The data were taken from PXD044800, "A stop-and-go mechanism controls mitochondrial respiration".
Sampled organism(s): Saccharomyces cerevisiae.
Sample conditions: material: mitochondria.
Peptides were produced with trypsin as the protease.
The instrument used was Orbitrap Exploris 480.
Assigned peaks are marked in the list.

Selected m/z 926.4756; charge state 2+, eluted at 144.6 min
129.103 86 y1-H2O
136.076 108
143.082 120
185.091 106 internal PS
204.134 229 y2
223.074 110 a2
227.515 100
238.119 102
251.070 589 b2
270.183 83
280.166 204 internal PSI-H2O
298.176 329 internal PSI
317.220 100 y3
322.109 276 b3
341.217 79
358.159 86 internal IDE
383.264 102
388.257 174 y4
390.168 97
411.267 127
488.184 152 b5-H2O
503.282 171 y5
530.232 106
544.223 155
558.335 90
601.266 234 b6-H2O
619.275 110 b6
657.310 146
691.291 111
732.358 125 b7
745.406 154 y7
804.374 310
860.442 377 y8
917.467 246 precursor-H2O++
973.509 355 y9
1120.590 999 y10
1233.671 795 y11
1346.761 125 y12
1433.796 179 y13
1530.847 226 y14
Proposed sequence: SM(diox)APSIIFIDEIDAIGK
Confidence in the match: 90%
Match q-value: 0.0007 | Observed mass: 1850.937 Da